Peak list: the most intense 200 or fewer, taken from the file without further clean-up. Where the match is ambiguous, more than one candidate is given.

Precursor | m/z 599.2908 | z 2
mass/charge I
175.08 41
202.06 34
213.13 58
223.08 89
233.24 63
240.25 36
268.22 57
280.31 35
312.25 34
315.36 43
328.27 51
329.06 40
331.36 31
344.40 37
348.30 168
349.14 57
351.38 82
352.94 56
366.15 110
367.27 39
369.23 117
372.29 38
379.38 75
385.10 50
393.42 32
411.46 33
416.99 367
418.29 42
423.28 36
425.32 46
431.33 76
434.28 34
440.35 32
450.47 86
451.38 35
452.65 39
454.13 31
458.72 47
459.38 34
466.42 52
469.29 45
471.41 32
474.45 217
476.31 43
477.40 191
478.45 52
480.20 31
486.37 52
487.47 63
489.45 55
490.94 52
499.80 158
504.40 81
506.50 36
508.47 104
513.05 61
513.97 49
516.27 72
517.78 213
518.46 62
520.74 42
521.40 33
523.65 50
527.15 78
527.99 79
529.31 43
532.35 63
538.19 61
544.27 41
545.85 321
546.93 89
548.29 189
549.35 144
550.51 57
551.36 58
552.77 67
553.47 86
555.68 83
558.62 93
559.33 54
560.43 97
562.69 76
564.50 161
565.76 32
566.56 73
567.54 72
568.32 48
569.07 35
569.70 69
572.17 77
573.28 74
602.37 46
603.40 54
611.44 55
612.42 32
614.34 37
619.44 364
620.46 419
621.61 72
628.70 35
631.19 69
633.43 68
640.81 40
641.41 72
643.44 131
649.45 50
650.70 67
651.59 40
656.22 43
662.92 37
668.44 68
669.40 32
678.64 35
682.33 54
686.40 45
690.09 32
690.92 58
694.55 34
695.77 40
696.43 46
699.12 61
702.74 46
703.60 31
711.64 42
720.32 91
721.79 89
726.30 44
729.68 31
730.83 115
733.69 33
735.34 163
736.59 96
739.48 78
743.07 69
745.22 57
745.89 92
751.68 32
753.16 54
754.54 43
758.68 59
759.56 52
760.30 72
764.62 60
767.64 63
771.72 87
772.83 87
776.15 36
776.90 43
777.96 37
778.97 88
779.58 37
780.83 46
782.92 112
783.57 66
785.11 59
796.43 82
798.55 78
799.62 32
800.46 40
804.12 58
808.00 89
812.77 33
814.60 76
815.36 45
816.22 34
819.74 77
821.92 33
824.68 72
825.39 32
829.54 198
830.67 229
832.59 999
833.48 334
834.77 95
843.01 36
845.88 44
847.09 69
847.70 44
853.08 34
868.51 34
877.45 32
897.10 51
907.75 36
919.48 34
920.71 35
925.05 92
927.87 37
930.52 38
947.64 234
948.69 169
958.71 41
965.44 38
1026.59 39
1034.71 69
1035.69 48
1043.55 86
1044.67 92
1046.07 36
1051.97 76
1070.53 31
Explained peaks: 620.46 y(6), 735.34 y(7) +D, 832.59 y(8) +P, 416.99 y(8)²⁺, 947.64 y(9) +D, 517.78 y(10)²⁺ +S, 366.15 b(3) +YSD, 1043.55 b(10), 348.30 b(3)-H2O, 223.08 a(2), 474.45 y(9)²⁺ or y(4)-H2O, 367.27 b(3)+i, 621.61 y(6)+i, 833.48 y(8)+i, 948.69 y(9)+i
Rank 1: YSDPDAGLSHK[Label:13C(6)15N(2)]
Estimated confidence: very high, 99%
Other possibilities: none close
Mods: a heavy SILAC label on K11
Molecular formula: C45[13C]6H76N12[15N]2O19
Calculated mass: 1196.5553 Da
Precursor mass error: +9.8 ppm
Share of listed intensity explained: 24%
Source protein: Probable helicase senataxin (Setx, A2AKX3)
Species: Mus musculus
Order not fixed by the main ion series: A6-H10

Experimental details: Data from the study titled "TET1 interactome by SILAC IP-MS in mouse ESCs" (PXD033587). The sample analysed here came from Mus musculus. The sample: material: embryonic stem cells; silac mix: empty vector IP (light) vs Tet1 FLAG IP (heavy). Protein digestion was performed with trypsin. Fragmentation was carried out by CID, with LTQ Orbitrap Velos as the instrument. Low-resolution MS/MS; allow 0.5 m/z on fragment masses.